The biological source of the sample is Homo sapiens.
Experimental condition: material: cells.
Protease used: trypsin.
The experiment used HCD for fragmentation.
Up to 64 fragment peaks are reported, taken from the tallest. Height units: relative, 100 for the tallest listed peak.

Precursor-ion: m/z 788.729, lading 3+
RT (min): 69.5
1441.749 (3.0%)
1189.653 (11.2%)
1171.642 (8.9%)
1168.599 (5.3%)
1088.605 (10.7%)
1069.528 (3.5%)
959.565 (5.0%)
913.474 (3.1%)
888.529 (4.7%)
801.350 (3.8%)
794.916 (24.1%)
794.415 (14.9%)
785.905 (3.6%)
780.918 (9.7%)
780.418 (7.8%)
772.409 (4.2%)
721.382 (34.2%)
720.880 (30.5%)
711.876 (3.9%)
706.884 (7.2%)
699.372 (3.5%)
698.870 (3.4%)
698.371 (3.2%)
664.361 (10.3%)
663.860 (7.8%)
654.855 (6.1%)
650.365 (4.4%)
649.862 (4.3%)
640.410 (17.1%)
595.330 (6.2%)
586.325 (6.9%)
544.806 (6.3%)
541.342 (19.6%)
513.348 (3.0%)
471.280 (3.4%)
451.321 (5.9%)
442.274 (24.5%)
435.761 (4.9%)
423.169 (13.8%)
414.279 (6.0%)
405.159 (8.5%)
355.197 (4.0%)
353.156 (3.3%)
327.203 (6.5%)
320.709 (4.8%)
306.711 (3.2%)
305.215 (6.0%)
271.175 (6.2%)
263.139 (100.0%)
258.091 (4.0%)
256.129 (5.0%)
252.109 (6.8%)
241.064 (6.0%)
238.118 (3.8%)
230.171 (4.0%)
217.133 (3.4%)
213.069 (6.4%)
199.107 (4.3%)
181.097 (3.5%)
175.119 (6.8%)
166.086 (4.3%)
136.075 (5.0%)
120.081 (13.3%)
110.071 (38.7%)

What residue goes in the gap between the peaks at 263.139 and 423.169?
The gap amounts to 160.030; the matching residue is cysteine (C) with carbamidomethylation at residue mass 160.031.

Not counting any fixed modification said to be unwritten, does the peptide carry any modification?
Yes: a TMTpro tag on the N-terminus and carbamidomethylation on C16.

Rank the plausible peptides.
1. [+304.2071]-HVVFTAETHNFPTGVC[+57.0215]PF | 0.99

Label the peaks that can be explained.
263.139 is y2, 110.071 is immonium H, 721.382 is b10 2+ isotope, 720.880 is b10 2+, 442.274 is b1, 794.916 is b11 2+ isotope, 541.342 is b2, 640.410 is b3, 794.415 is b11 2+, 423.169 is y3, 120.081 is immonium F, 1189.653 is b8, 1088.605 is b7, 664.361 is b9 2+ isotope, 1171.642 is b8-H2O, 405.159 is y3-H2O, 663.860 is b9 2+, 586.325 is b8-H2O 2+, 252.109 is int. HN, 544.806 is b7 2+, 595.330 is b8 2+, 271.175 is b2 2+, 654.855 is b9-H2O 2+, 305.215 is cleaved tag, 414.279 is a1, 256.129 is int. PTG, 959.565 is b6, 435.761 is b5-H2O 2+, 320.709 is b3 2+, 888.529 is b5, 199.107 is int. PT, 166.086 is y1, 258.091 is int. C[+57.0215]P, 355.197 is int. PTGV, 711.876 is b10-H2O 2+, 238.118 is int. PTG-H2O, 785.905 is b11-NH3 2+, 181.097 is int. PT-H2O, 471.280 is b6-H2O 2+, 353.156 is int. THN, 513.348 is a2

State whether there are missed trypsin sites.
There are none.